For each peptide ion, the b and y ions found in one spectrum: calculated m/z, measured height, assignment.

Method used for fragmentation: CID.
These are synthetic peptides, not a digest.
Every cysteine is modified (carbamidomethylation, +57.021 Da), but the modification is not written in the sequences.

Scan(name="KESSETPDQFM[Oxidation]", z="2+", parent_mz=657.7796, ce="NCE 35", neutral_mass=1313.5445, msms=[(258.14, 9, "b2"), (313.12, 55, "y2"), (345.18, 9, "b3"), (380.18, 2, "b7(2+)"), (432.21, 6, "b4"), (437.69, 2, "b8(2+)"), (441.18, 20, "y3"), (501.72, 3, "b9(2+)"), (556.21, 11, "y4"), (561.25, 90, "b5"), (575.26, 30, "b10(2+)"), (653.26, 11, "y5"), (662.30, 5, "b6"), (754.31, 100, "y6"), (759.35, 5, "b7"), (874.38, 27, "b8"), (883.35, 6, "y7"), (970.38, 11, "y8"), (1002.44, 80, "b9"), (1057.41, 9, "y9"), (1149.51, 72, "b10")])

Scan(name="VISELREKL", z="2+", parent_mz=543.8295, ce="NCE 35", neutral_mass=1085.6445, msms=[(213.16, 2, "b2"), (429.23, 43, "b4"), (437.75, 6, "y7(2+)"), (478.28, 100, "b8(2+)"), (494.30, 3, "y8(2+)"), (658.42, 2, "y5"), (827.46, 1, "b7"), (874.50, 10, "y7"), (955.56, 3, "b8")])

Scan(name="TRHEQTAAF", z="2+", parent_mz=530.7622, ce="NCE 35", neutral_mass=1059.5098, msms=[(166.09, 2, "y1"), (237.12, 5, "y2"), (258.16, 2, "b2"), (326.66, 1, "b5(2+)"), (377.19, 7, "b6(2+)"), (395.21, 3, "b3"), (409.21, 2, "y4"), (412.70, 43, "b7(2+)"), (448.22, 100, "b8(2+)"), (480.24, 4, "y8(2+)"), (524.26, 4, "b4"), (652.32, 6, "b5"), (753.36, 3, "b6"), (803.37, 3, "y7"), (824.40, 12, "b7"), (895.44, 3, "b8")])

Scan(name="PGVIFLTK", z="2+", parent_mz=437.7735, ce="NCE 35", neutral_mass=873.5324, msms=[(147.11, 11, "y1"), (155.08, 37, "b2"), (248.16, 17, "y2"), (254.15, 57, "b3"), (254.66, 8, "y4(2+)"), (311.20, 3, "y5(2+)"), (361.24, 13, "y3"), (367.23, 30, "b4"), (389.25, 2, "y7(2+)"), (508.31, 54, "y4"), (514.30, 16, "b5"), (621.40, 85, "y5"), (627.39, 15, "b6"), (720.47, 54, "y6"), (728.43, 11, "b7"), (777.49, 100, "y7")])

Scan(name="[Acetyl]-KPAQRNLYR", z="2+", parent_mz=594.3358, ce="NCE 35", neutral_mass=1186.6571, msms=[(171.11, 1, "b1"), (175.12, 9, "y1"), (268.17, 2, "b2"), (338.18, 6, "y2"), (339.20, 4, "b3"), (425.24, 2, "y6(2+)"), (451.27, 6, "y3"), (460.76, 2, "y7(2+)"), (507.28, 3, "b8(2+)"), (509.28, 100, "y8(2+)"), (565.31, 22, "y4"), (623.36, 7, "b5"), (721.41, 3, "y5"), (737.41, 4, "b6"), (849.47, 2, "y6"), (850.49, 6, "b7"), (920.51, 1, "y7"), (1013.55, 44, "b8"), (1017.56, 3, "y8")])

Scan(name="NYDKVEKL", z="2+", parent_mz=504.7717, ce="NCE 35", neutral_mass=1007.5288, msms=[(260.20, 25, "y2"), (261.12, 10, "b4(2+)"), (278.11, 35, "b2"), (308.71, 2, "y5(2+)"), (366.22, 3, "y6(2+)"), (375.18, 4, "b6(2+)"), (389.24, 14, "y3"), (393.14, 20, "b3"), (439.22, 22, "b7(2+)"), (447.75, 98, "y7(2+)"), (488.31, 33, "y4"), (521.24, 4, "b4"), (616.40, 29, "y5"), (620.30, 10, "b5"), (731.43, 100, "y6"), (749.35, 45, "b6"), (877.44, 11, "b7"), (894.49, 4, "y7")])

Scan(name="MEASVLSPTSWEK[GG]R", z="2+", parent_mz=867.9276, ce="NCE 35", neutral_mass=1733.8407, msms=[(261.09, 5, "b2"), (332.13, 7, "b3"), (417.26, 12, "y2"), (419.16, 6, "b4"), (509.26, 2, "y7(2+)"), (518.23, 7, "b5"), (546.30, 7, "y3"), (552.78, 3, "y8(2+)"), (609.32, 1, "y9(2+)"), (631.31, 7, "b6"), (658.85, 3, "y10(2+)"), (702.37, 12, "y11(2+)"), (718.34, 10, "b7"), (732.38, 9, "y4"), (737.89, 19, "y12(2+)"), (780.87, 4, "b13(2+)"), (802.41, 7, "y13(2+)"), (815.40, 4, "b8"), (819.41, 9, "y5"), (916.44, 1, "b9"), (920.46, 5, "y6"), (1003.48, 3, "b10"), (1017.51, 100, "y7"), (1104.54, 87, "y8"), (1189.56, 3, "b11"), (1217.63, 58, "y9"), (1316.70, 7, "y10"), (1318.60, 4, "b12"), (1403.73, 2, "y11"), (1474.76, 3, "y12"), (1560.74, 4, "b13")])

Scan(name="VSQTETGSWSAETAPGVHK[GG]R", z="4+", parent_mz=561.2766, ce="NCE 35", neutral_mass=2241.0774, msms=[(175.12, 2, "y1"), (187.11, 4, "b2"), (277.66, 1, "y3(2+)"), (315.17, 3, "b3"), (327.20, 2, "y4(2+)"), (355.71, 2, "y5(2+)"), (370.20, 5, "y9(3+)"), (393.88, 10, "y10(3+)"), (404.23, 42, "y6(2+)"), (416.21, 8, "b4"), (417.26, 14, "y2"), (422.89, 27, "y11(3+)"), (439.75, 31, "y7(2+)"), (484.92, 33, "y12(3+)"), (490.28, 99, "y8(2+)"), (513.93, 16, "y13(3+)"), (532.93, 32, "y14(3+)"), (545.26, 34, "b5"), (554.32, 24, "y3"), (566.62, 3, "y15(3+)"), (590.32, 100, "y10(2+)"), (609.63, 5, "y16(3+)"), (633.83, 83, "y11(2+)"), (643.31, 13, "y17(3+)"), (646.30, 11, "b6"), (653.38, 2, "y4"), (686.00, 13, "y18(3+)"), (703.33, 8, "b7"), (710.41, 15, "y5"), (715.01, 7, "y19(3+)"), (726.87, 19, "y12(2+)"), (770.39, 7, "y13(2+)"), (790.36, 12, "b8"), (798.90, 4, "y14(2+)"), (807.46, 5, "y6"), (849.42, 3, "y15(2+)"), (878.50, 2, "y7"), (913.94, 1, "y16(2+)"), (976.44, 7, "b9"), (979.54, 1, "y8"), (1063.47, 2, "b10"), (1134.51, 2, "b11")])

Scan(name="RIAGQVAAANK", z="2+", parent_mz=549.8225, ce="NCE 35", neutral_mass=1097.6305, msms=[(261.16, 21, "y2"), (263.66, 1, "b5(2+)"), (270.19, 2, "b2"), (313.19, 10, "b6(2+)"), (332.19, 17, "y3"), (341.23, 3, "b3"), (348.71, 16, "b7(2+)"), (384.23, 16, "b8(2+)"), (398.25, 2, "b4"), (403.23, 19, "y4"), (419.75, 6, "b9(2+)"), (471.77, 6, "y10(2+)"), (474.27, 15, "y5"), (476.77, 3, "b10(2+)"), (526.31, 25, "b5"), (573.34, 4, "y6"), (625.38, 38, "b6"), (696.42, 52, "b7"), (701.39, 2, "y7"), (758.42, 4, "y8"), (767.45, 74, "b8"), (829.45, 5, "y9"), (838.49, 100, "b9"), (942.54, 12, "y10"), (952.53, 37, "b10")])